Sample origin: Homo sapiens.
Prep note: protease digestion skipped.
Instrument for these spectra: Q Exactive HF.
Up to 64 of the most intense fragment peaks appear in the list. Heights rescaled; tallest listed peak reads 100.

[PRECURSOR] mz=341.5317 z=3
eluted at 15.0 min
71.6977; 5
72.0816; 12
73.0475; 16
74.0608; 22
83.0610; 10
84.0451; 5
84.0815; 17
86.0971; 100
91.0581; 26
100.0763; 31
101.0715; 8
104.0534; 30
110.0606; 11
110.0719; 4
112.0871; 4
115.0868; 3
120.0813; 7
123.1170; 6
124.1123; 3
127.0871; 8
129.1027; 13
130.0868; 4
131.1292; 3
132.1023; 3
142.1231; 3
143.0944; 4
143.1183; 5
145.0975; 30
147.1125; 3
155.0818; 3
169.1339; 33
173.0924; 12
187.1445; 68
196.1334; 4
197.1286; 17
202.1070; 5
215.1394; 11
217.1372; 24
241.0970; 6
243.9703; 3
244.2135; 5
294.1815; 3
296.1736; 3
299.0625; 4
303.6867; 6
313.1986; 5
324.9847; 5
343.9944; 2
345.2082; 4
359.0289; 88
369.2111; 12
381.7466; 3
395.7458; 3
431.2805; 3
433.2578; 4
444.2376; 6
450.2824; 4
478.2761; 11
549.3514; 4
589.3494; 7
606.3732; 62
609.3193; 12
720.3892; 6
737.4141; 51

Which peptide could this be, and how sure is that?
ATIMGVRFK
Est. probability: 99%

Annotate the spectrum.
{"72.0816": "immonium V", "74.0608": "y1²⁺", "84.0815": "immonium K-NH3", "86.0971": "immonium L/I", "104.0534": "immonium M", "112.0871": "immonium R-NH3", "120.0813": "immonium F", "129.1027": "y1-H2O", "130.0868": "y1-NH3", "145.0975": "a2", "147.1125": "y1", "155.0818": "b2-H2O", "173.0924": "b2", "187.1445": "int(TI-CO)", "197.1286": "int(TI-H2O)", "215.1394": "int(TI)", "294.1815": "y2", "303.6867": "y5²⁺", "313.1986": "int(GVR)", "369.2111": "y6²⁺", "433.2578": "y3-NH3", "444.2376": "int(MGVR)", "450.2824": "y3", "549.3514": "y4", "589.3494": "y5-NH3", "606.3732": "y5", "720.3892": "y6-NH3", "737.4141": "y6"}

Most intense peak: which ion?
It is immonium L/I at m/z 86.0971: the immonium ion of leucine or isoleucine.

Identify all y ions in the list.
y1, y2, y3, y4, y5 and y6.